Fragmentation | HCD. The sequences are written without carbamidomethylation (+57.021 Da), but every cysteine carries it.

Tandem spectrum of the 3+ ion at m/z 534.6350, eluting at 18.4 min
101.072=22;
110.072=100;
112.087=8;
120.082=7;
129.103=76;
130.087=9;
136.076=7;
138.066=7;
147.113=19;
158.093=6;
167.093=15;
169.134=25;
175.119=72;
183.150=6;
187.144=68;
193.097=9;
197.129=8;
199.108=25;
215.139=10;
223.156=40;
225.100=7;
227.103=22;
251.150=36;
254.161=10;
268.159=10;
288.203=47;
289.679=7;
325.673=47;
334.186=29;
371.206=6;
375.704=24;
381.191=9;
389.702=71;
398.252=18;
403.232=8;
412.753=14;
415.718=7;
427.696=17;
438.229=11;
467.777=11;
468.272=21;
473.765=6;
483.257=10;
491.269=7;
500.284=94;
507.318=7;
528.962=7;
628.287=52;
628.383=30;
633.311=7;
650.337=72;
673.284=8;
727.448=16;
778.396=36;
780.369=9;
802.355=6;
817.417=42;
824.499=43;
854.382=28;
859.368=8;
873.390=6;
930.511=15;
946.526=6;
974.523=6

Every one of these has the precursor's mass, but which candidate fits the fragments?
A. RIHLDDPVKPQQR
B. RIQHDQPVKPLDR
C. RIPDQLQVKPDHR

Choose B, RIQHDQPVKPLDR. b and y ions matched to peaks: 4 for A, 15 for B and 1 for C.

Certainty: near certain, 99%
Peak annotations:
175.119  y1
403.232  y3
500.284  y4
628.383  y5
727.448  y6
824.499  y7
412.753  y7++
398.252  b3
268.159  b4++
650.337  b5
325.673  b5++
778.396  b6
389.702  b6++
438.229  b7++
974.523  b8
158.093  y1-NH3
483.257  y4-NH3
467.777  y8-H2O++
468.272  y8-NH3++
633.311  b5-NH3
381.191  b6-NH3++
946.526  a8
528.962  parent-NH3+++
169.134  internal PV-CO
197.129  internal PV
101.072  imm(Q)
110.072  imm(H)
112.087  imm(R-NH3)